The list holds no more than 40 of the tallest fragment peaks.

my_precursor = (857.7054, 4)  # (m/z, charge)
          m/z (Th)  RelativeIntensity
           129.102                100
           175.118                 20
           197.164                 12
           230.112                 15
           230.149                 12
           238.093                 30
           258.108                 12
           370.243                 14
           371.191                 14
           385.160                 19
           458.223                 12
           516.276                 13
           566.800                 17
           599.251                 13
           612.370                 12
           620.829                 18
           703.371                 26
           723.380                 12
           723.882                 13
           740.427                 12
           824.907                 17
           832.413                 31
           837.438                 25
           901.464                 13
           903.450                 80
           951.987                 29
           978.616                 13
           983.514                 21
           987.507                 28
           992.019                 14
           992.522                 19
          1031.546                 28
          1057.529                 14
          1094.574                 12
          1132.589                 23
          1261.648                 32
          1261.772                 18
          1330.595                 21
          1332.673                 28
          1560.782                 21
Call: KIQELQNEKETLATQLDLAETKAESEQLAR
Match confidence: 0.99
Modified residues: none | Formula: C145H247N41O54 | Calculated monoisotopic mass: 3426.7842 Da | Error: +2.4 ppm | Cleavages seen: 18 of 29 | From protein: Rho-associated protein kinase 1 (ROCK1, Q13464) | Stretches of unproven order: K1-Q3, E4-L5, N7-E8, K9-E10, T11-L12, A19-E20, S25-A29
Assigned peaks:
mz,ion
175.118,y1
230.112,internal TQ
230.149,internal TK
258.108,internal QE
370.243,b3
371.191,internal IQE
458.223,internal TQLD
516.276,y9 2+
566.800,y10 2+
612.370,b5
620.829,b10 2+
703.371,y6
723.380,y13 2+
723.882,y13 2+ 13C
740.427,b6
832.413,y7
837.438,y15 2+
901.464,y16 2+
903.450,y8
951.987,y17 2+
983.514,b8
987.507,y18 2+
992.019,b17 2+
992.522,b17 2+ 13C
1031.546,y9
1094.574,y20 2+
1132.589,y10
1332.673,y12
1560.782,y14

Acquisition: This sample is of Homo sapiens origin. Experimental condition: clinical group: histologically normal; time: fetal; material: heart; extract: basic reversed-phase peptide fractionation; method: basic reversed-phase fractionation, LTQ Orbitrap Elite; fraction: 23. The peptides result from digestion with trypsin. Fragment ions were generated by HCD.